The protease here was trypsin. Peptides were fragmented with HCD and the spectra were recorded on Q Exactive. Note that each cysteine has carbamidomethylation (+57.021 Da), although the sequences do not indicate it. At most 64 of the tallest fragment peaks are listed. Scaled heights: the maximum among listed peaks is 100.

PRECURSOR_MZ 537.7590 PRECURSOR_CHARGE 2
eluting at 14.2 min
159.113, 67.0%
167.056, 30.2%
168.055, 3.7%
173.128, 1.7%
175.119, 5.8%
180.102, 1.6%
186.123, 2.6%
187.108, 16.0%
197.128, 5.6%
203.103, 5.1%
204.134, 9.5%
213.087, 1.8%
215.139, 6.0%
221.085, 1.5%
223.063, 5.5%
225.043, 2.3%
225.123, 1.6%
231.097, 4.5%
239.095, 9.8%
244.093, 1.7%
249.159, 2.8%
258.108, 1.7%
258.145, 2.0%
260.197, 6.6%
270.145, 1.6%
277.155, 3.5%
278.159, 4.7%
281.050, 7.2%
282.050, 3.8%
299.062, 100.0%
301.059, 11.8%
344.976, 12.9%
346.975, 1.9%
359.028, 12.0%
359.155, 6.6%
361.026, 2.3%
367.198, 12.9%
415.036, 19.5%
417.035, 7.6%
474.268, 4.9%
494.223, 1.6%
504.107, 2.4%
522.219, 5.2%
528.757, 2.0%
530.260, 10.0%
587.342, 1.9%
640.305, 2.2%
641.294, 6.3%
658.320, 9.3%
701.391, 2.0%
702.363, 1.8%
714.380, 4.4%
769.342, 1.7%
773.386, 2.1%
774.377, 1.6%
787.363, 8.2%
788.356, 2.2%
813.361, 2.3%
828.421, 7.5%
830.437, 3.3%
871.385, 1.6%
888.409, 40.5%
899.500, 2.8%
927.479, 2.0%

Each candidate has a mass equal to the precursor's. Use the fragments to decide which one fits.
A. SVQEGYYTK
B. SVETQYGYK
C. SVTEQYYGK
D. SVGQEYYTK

C, namely SVTEQYYGK.

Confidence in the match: 0.99
Matched peaks: y2 = 204.134; y3 = 367.198; y4 = 530.260; y5 = 658.320; y6 = 787.363; y7 = 888.409; b2 = 187.108; b7 = 871.385; y2-H2O = 186.123; y5-NH3 = 641.294; b3-H2O = 270.145; a2 = 159.113; precursor-H2O^2+ = 528.757; int TEQ = 359.155; int TEQY = 522.219